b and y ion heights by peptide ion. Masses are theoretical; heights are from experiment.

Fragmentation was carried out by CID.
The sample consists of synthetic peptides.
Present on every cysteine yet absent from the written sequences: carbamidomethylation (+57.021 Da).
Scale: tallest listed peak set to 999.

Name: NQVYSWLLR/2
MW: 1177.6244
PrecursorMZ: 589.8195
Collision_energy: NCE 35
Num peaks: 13
175.119 30 y1
243.109 360 b2
288.203 120 y2
342.177 410 b3
401.287 100 y3
505.241 120 b4
532.798 30 y8++
674.398 300 y5
778.352 20 b6
837.462 999 y6
891.436 50 b7
936.530 779 y7
1004.520 50 b8

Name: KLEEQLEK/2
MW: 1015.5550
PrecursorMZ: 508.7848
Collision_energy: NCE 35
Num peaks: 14
147.113 20 y1
242.186 30 b2
276.155 30 y2
371.229 40 b3
389.239 30 y3
444.737 10 y7++
500.271 999 b4
517.298 40 y4
628.330 40 b5
646.341 90 y5
741.414 60 b6
775.383 330 y6
870.457 140 b7
888.467 410 y7

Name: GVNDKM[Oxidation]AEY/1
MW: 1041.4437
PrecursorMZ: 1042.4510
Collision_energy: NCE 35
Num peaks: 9
386.167 80 b4
514.262 140 b5
529.196 20 y4
657.291 130 y5
661.297 270 b6
732.334 250 b7
772.318 110 y6
861.377 999 b8
886.361 160 y7

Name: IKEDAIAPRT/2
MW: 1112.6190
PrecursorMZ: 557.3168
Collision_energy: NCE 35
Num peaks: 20
242.186 140 b2
276.167 20 y2
314.692 10 y6++
371.229 120 b3
372.206 40 y7++
373.219 270 y3
419.737 40 b8++
436.727 20 y8++
444.257 500 y4
486.256 140 b4
497.788 569 b9++
500.775 500 y9++
628.378 250 y6
670.377 330 b6
741.414 190 b7
743.405 300 y7
838.467 10 b8
872.447 999 y8
994.568 50 b9
1000.542 10 y9

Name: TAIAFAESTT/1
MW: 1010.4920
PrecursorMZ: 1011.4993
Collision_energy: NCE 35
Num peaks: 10
437.188 10 y4
504.282 94 b5
508.225 31 y5
575.319 156 b6
655.293 135 y6
704.361 468 b7
726.330 94 y7
791.393 406 b8
839.415 83 y8
892.441 999 b9

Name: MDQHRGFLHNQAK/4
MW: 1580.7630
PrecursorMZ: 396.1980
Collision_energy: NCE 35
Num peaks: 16
247.075 30 b2
299.159 20 y5++
334.650 10 b5++
357.533 40 y9+++
375.133 60 b3
403.220 20 y10+++
412.861 20 b10+++
445.906 110 y11+++
455.547 60 b11+++
457.746 20 y8++
460.251 60 y4
479.226 40 b12+++
484.248 999 y12+++
493.237 50 b8++
561.767 20 b9++
604.326 30 y10++

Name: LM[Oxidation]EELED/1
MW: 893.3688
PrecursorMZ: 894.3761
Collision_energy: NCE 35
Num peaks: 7
261.127 10 b2
390.169 40 b3
519.212 210 b4
632.296 340 b5
634.257 90 y5
761.339 999 b6
781.292 20 y6

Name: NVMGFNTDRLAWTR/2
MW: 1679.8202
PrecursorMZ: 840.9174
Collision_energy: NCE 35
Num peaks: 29
276.167 52 y2
345.159 86 b3
402.181 379 b4
459.251 17 y7++
462.246 138 y3
518.237 34 b9++
533.283 172 y4
549.249 69 b5
566.797 34 y9++
610.298 52 b11++
640.331 86 y10++
646.367 534 y5
663.292 34 b6
668.841 86 y11++
703.338 34 b12++
734.362 190 y12++
753.862 52 b13++
764.340 52 b7
783.896 52 y13++
802.468 999 y6
879.367 155 b8
917.495 17 y7
1018.543 34 y8
1035.468 138 b9
1132.586 34 y9
1148.552 69 b10
1219.589 224 b11
1405.668 138 b12
1506.716 138 b13

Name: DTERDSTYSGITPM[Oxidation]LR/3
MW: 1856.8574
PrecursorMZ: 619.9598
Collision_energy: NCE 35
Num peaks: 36
266.649 60 y4++
288.203 20 y2
317.173 110 y5++
346.124 10 b3
373.715 70 y6++
402.226 40 y7++
403.170 20 b7++
435.238 50 y3
445.742 170 y8++
484.701 90 b8++
502.226 20 b4
527.273 120 y9++
528.217 290 b9++
532.291 999 y4
556.728 250 b10++
613.270 260 b11++
633.339 999 y5
663.794 969 b12++
678.827 40 y12++
704.285 50 b6
712.320 50 b13++
746.423 260 y6
756.877 60 y13++
785.838 80 b14++
803.444 250 y7
805.332 100 b7
821.399 50 y14++
842.380 60 b15++
871.923 50 y15++
890.476 140 y8
968.396 150 b8
1053.540 20 y9
1055.428 150 b9
1112.449 240 b10
1225.533 40 b11
1326.581 20 b12